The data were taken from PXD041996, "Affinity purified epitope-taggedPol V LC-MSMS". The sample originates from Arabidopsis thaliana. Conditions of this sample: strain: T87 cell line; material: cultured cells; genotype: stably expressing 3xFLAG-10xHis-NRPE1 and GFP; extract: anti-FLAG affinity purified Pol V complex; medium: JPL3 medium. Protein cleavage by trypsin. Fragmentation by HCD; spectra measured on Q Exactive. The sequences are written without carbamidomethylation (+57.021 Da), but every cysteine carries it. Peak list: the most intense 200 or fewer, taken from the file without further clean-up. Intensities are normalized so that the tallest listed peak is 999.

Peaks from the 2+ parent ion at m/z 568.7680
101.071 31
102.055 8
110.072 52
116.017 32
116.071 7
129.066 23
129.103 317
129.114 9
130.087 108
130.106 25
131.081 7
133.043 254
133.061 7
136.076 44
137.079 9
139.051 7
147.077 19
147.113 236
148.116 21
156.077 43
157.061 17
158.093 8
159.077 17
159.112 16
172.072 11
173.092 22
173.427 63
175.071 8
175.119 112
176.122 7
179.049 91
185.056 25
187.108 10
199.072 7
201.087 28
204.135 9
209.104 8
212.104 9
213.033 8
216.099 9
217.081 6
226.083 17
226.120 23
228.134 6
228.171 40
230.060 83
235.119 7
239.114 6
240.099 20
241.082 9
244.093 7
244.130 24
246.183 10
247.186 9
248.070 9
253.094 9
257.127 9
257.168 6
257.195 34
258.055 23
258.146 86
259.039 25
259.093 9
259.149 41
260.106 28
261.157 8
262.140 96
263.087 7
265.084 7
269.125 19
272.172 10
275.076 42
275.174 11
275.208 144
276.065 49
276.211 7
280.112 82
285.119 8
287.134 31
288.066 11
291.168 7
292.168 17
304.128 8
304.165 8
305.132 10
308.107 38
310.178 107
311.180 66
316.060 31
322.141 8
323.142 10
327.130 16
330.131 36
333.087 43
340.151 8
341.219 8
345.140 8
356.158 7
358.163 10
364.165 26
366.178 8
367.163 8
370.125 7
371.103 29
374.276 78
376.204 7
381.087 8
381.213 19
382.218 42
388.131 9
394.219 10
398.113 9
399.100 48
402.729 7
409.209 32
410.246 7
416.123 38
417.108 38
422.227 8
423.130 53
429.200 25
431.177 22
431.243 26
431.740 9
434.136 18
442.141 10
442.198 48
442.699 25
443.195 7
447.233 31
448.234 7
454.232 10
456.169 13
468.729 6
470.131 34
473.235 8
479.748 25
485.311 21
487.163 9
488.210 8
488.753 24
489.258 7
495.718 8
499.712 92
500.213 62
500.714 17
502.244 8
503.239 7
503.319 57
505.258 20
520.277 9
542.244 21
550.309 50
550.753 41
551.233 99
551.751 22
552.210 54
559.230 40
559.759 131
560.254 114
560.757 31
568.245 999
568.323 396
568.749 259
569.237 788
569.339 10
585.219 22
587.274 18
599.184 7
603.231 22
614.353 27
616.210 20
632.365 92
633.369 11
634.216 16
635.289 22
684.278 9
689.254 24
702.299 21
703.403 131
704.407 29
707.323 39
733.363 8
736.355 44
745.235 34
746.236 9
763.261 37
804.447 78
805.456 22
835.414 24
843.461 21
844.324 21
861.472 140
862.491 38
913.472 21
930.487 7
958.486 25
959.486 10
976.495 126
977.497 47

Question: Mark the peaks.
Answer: 147.113 is y1 +K, 275.208 is y2 +K, 374.276 is y3 +V, 503.319 is y4 +E, 632.365 is y5 +E, 703.403 is y6 +A, 804.447 is y7 +T, 402.729 is y7(2+), 861.472 is y8 +G, 431.243 is y8(2+), 976.495 is y9 +N(+0.98), 488.753 is y9(2+), 276.065 is b2 +CN(+0.98), 333.087 is b3 +G, 434.136 is b4 +T, 634.216 is b6 +AE, 763.261 is b7 +E, 495.718 is b9(2+) +VK, 129.103 is y1-18, 130.087 is y1-17, 257.195 is y2-18, 485.311 is y4-18, 614.353 is y5-18, 394.219 is y7-17(2+), 843.461 is y8-18, 422.227 is y8-18(2+), 958.486 is y9-18, 479.748 is y9-18(2+), 258.055 is b2-18, 259.039 is b2-17, 316.060 is b3-17, 416.123 is b4-18, 417.108 is b4-17, 487.163 is b5-18, 616.210 is b6-18, 844.324 is b8-18, 133.043 is a1, 248.070 is a2, 559.759 is parent-18(2+), 560.254 is parent-17(2+), 131.081 is int GT-28, 159.077 is int GT, 173.092 is int TA, 201.087 is int AE, 228.171 is int VK, 241.082 is int EE-18, 259.093 is int EE, 330.131 is int AEE, 340.151 is int EEV-18, 345.140 is int N(+0.98)GTA, 358.163 is int EEV, 429.200 is int AEEV, 431.177 is int TAEE, 102.055 is imm(E), 130.106 is y1-18 isotope, 148.116 is y1 isotope, 276.211 is y2 isotope, 431.740 is y8(2+) isotope, 489.258 is y9(2+) isotope, 560.757 is parent-17(2+) isotope, 633.369 is y5 isotope, 704.407 is y6 isotope, 805.456 is y7 isotope, 959.486 is y9-18 isotope, 977.497 is y9 isotope

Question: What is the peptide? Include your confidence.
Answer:
1. CN(+0.98)GTAEEVKK: 99%

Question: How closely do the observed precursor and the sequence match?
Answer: With a calculated m/z of 568.7662, the error comes to +3.1 ppm.